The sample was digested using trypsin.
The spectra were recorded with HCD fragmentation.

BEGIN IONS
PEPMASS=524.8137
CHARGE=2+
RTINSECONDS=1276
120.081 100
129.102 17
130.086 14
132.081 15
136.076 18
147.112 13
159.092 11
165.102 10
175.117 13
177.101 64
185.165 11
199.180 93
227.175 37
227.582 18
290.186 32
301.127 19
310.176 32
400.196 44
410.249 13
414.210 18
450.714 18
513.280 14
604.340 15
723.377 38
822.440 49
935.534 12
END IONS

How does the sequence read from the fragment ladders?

The uncharged mass of the precursor at m/z 524.8137 (2+) is 1047.613 Da.

The y ladder begins at 19.018 (water plus a proton) and is read from the C-terminus:
y1 147.112: +128.094 = K
y2 310.176: +163.064 = Y
y(n) 723.377: +413.201 = an unassigned stretch
y(n) 822.440: +99.063 = V
y(n) 935.534: +113.094 = L/I
Subtracting the last y ion from MH+: 113.09 = L/I

What the steps support is LLV[413.201]YK; they leave the rest open. L = Leu or Ile.

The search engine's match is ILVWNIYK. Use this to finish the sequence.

413.201 = WNI (calculated 413.206)
Whole peptide: calculated 1047.612 Da, measured 1047.613.

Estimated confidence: 0.99
Assignments: y1 147.112 | y2 310.176 | y5 723.377 | y6 822.440 | y7 935.534 | b2 227.175 | y1-H2O 129.102 | y1-NH3 130.086 | a2 199.180 | internal WN 301.127 | internal VWN 400.196 | internal WNI 414.210 | internal LVWN 513.280 | imm. Y 136.076 | imm. W 159.092